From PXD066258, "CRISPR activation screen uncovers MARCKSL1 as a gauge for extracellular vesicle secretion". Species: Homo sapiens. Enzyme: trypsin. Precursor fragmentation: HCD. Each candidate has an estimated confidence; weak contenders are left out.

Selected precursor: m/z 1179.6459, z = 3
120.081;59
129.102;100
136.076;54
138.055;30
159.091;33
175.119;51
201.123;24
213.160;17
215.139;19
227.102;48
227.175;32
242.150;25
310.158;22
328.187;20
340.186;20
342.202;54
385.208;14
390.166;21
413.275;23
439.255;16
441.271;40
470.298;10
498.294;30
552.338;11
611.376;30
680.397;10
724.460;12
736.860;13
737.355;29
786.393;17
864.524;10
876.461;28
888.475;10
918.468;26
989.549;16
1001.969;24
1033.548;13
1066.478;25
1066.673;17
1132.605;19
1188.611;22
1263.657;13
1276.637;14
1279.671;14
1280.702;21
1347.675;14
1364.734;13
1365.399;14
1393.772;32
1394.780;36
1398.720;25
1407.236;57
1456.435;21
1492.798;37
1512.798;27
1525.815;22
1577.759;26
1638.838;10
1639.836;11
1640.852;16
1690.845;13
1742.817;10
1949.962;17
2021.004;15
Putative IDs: {"LLDVIGLPELVIQLATSAITEAGDDWKSQATLR": "highly likely, 90%"}
Modifications: none | Elemental formula: C158H262N40O51 | Precursor error: +0.6 ppm | Matched intensity: 36% | Bond coverage: 13 of 32 | Source protein: Nuclear pore complex protein Nup160 (NUP160, Q12769) | Taxon: Homo sapiens | Observed mass: 3535.916 Da
Peak assignments:
* 175.12 = y1
* 989.55 = y8
* 1276.64 = y11
* 1347.68 = y12
* 1577.76 = y14
* 1690.85 = y15
* 1949.96 = y18
* 2021.00 = y19
* 1407.24 = y26^2+
* 227.18 = b2
* 342.20 = b3
* 441.27 = b4
* 611.38 = b6
* 724.46 = b7
* 1398.72 = y26-NH3^2+
* 413.28 = a4
* 328.19 = internal LDV
* 340.19 = internal LPE
* 385.21 = internal DVIG
* 439.26 = internal PELV
* 552.34 = internal PELVI
* 680.40 = internal PELVIQ
* 159.09 = Imm-W